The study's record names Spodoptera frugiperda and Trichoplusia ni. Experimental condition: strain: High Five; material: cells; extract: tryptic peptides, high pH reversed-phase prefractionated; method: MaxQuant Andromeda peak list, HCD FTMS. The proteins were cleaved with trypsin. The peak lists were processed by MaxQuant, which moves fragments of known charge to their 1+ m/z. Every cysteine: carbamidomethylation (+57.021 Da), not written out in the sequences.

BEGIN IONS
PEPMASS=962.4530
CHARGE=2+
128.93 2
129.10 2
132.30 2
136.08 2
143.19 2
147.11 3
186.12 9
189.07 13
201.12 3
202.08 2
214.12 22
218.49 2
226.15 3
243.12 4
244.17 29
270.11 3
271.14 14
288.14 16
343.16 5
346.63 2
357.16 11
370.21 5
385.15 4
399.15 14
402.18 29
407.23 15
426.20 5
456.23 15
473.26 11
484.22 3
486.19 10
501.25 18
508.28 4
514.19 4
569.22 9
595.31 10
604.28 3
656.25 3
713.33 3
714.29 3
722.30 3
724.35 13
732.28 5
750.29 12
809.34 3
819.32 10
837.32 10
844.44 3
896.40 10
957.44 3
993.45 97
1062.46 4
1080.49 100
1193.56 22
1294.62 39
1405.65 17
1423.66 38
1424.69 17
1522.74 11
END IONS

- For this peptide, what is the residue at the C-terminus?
  K, that is, lysine.

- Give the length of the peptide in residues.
  18 residues in total.

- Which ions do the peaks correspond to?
  y(1)-H2O (129.10), immonium Y (136.08), y(1) (147.11), VN-CO internal (186.12), b(2) (189.07), IS internal (201.12), VN internal (214.12), y(2)-H2O (226.15), y(2) (244.17), PGD internal (270.11), GVN internal (271.14), b(3) (288.14), NVE internal (343.16), GVNV internal (370.21), b(4)-NH3 (385.15), PGDE internal (399.15), b(4) (402.18), y(3) (407.23), a(5) (473.26), b(5)-NH3 (484.22), PGDES internal (486.19), b(5) (501.25), y(4) (508.28), y(5) (595.31), b(7)-H2O (713.33), y(6) (724.35), y(8) (896.40), y(9) (993.45), y(10) (1080.49), y(11) (1193.56), y(12) (1294.62), y(13)-H2O (1405.65), y(13) (1423.66), y(14) (1522.74)

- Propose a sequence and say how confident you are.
  MGVNVETISPGDESTYPK
Match probability: 0.99

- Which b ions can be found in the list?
  b2, b3, b4 and b5.

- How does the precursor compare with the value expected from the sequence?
  Computed m/z 962.4539, giving -0.9 ppm error.